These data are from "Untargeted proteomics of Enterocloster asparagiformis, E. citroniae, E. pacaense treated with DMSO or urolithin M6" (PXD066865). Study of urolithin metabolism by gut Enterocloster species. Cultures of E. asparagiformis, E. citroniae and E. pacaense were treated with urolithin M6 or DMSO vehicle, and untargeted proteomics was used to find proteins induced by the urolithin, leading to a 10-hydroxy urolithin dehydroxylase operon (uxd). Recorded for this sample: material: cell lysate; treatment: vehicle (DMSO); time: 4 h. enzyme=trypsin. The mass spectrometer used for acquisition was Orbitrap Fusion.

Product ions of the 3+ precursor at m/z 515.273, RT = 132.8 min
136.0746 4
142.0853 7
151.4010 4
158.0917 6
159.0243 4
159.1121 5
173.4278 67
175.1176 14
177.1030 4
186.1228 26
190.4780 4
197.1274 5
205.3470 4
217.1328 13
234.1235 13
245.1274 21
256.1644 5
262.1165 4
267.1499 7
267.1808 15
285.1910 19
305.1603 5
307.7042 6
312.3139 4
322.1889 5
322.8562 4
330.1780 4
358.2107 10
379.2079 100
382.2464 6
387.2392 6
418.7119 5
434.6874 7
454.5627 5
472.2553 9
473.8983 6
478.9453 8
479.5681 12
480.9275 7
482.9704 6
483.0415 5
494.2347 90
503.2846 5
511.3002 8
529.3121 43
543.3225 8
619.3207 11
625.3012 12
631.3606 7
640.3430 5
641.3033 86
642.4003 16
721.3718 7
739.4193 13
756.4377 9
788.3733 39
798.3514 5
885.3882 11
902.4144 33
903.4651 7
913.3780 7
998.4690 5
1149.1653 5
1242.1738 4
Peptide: GKVPFINFFDGFR
Assignment confidence: 99%
Not ruled out: n/a
PTMs: none; Calculated mass: 1542.7983 Da; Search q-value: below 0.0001; Neutral mass: 1542.797 Da; Residues whose order the peaks leave open: G1-K2
Labelled peaks: 158.0917: y1-NH3; 175.1176: y1; 186.1228: b2; 197.1274: internal VP; 217.1328: internal PF-CO; 234.1235: internal NF-CO; 245.1274: internal PF; 262.1165: internal NF; 267.1808: b3-H2O; 285.1910: b3; 305.1603: y2-NH3; 322.1889: y2; 358.2107: internal PFI; 379.2079: y3; 382.2464: b4; 472.2553: internal PFIN; 494.2347: y4; 511.3002: b5-H2O; 529.3121: b5; 619.3207: internal PFINF; 641.3033: y5; 642.4003: b6; 739.4193: b7-NH3; 756.4377: b7; 788.3733: y6; 885.3882: y7-NH3; 902.4144: y7; 998.4690: y8-NH3